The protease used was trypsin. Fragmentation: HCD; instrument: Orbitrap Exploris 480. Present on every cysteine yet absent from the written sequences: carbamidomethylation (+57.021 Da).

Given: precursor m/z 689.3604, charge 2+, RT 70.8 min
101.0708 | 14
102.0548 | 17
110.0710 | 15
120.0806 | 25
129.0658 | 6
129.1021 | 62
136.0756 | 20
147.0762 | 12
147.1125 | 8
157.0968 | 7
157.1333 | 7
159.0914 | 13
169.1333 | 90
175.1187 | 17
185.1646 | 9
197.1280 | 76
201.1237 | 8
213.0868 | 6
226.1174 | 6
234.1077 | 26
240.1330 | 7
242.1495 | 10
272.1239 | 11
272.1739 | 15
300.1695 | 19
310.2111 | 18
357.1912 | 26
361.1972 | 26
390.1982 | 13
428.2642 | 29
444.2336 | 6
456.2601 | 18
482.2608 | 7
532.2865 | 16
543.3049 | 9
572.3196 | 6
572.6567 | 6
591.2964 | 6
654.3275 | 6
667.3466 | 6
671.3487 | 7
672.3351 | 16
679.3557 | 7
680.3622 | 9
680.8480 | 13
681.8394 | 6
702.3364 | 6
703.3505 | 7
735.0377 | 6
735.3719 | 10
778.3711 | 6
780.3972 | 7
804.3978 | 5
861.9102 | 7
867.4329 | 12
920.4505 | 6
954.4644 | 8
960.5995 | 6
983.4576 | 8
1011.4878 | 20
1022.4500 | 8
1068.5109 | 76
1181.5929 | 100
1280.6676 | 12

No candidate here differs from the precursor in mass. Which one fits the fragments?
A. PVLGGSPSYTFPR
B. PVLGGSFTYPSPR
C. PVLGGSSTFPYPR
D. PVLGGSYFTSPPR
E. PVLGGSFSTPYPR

Answer: C

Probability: 0.99
Labelled peaks: 1181.5929 is y11 | 169.1333 is a2 | 197.1280 is b2 | 1068.5109 is y10 | 120.0806 is imm(F) | 136.0756 is imm(Y) | 1011.4878 is y9 | 310.2111 is b3 | 175.1187 is y1 | 532.2865 is y4 | 272.1739 is y2 | 680.8480 is precursor-NH3++ | 867.4329 is y7 | 1280.6676 is y12 | 680.3622 is precursor-H2O++ | 954.4644 is y8 | 679.3557 is y5 | 780.3972 is y6 | 591.2964 is y11++